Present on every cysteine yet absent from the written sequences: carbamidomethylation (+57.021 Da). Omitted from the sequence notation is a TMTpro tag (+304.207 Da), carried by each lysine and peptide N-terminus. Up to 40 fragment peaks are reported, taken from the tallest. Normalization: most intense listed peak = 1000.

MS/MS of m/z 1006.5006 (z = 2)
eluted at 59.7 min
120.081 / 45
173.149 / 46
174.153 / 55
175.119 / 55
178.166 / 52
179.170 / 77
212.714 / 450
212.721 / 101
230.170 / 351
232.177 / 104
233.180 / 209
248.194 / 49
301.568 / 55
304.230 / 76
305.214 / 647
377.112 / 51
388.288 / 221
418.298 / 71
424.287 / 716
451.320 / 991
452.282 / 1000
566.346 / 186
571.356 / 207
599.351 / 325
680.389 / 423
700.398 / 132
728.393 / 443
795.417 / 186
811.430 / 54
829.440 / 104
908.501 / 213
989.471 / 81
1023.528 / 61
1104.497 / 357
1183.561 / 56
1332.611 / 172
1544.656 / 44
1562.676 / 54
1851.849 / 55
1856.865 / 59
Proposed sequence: FFETCDLDNDK
Reliability: confident
Other contenders: none
Modified residues: only the fixed ones
Explained intensity: 75%
Backbone bonds with an ion: 10 of 10
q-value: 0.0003
Protein's organism: Rattus norvegicus
Observed mass: 2010.987 Da
Stretches of unproven order: none
Ion assignments: 451.32 (y1); 566.35 (y2); 680.39 (y3); 795.42 (y4); 908.50 (y5); 1023.53 (y6); 1183.56 (y7); 452.28 (b1); 599.35 (b2); 728.39 (b3); 829.44 (b4); 989.47 (b5); 1104.50 (b6); 1332.61 (b8); 811.43 (b4-H2O); 1544.66 (b10-NH3); 424.29 (a1); 571.36 (a2); 700.40 (a3); 377.11 (internal TCD); 120.08 (immonium F); 305.21 (cleaved tag)

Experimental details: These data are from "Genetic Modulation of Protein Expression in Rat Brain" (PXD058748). Source species: Rattus norvegicus. Sample conditions: material: whole brain. For digestion, trypsin was used. Setup: Orbitrap Fusion, HCD.